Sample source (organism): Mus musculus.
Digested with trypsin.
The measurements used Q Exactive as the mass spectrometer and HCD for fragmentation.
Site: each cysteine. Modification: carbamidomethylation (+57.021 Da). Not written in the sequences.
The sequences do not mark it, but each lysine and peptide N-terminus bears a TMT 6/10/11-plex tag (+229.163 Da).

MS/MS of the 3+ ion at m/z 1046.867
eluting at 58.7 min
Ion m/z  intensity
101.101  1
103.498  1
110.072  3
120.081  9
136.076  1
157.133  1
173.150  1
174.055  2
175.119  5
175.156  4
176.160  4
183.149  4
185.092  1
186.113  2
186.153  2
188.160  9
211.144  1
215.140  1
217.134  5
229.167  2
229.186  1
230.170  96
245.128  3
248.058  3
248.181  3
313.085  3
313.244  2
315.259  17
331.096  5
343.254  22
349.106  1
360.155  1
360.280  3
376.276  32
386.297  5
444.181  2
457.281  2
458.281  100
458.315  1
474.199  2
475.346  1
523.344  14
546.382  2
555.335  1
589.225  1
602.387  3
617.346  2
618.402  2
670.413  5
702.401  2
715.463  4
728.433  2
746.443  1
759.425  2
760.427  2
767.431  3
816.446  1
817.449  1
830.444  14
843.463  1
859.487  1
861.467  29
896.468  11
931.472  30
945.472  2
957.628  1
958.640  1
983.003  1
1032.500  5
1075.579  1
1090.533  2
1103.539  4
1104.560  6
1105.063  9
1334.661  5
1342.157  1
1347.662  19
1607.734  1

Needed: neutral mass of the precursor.
Subtract 1.00728 from the m/z and multiply the result by 3: 3137.579 Da.

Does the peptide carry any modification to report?
No modifications to list.

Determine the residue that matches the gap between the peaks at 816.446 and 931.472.
Gap of 115.026 observed, consistent with residue mass 115.027 for aspartate (D).

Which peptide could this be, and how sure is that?
IDPFGGDPFKGSDPFASDCFFK, probability 0.99

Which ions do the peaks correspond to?
ion	m/z
imm F	120.081
int PF-CO	217.134
cleaved tag	230.170
int PF	245.128
a1	315.259
b1	343.254
int DPF	360.155
y1	376.276
b2	458.281
int PFGGD	474.199
y2	523.344
b3	555.335
int PFK	602.387
int KGSD	617.346
y3	670.413
b4	702.401
int PFKGS	746.443
b5	759.425
b6	816.446
b6 13C	817.449
y4	830.444
int PFKGSD	861.467
b13²⁺	896.468
b7	931.472
y5	945.472
y6	1032.500
y7	1103.539
y15²⁺	1104.560
y15²⁺ 13C	1105.063
y9	1347.662

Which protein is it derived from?
Epidermal growth factor receptor substrate 15 (Eps15, P42567), residues 639 to 660.

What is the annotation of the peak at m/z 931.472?
The identity of the m/z 931.472 peak is b7: the first 7 residues (IDPFGGD), charge 1+.

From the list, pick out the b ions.
b1, b2, b3, b4, b5, b6, b7 and b13.

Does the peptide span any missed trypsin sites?
The number of missed sites is 1: after K10.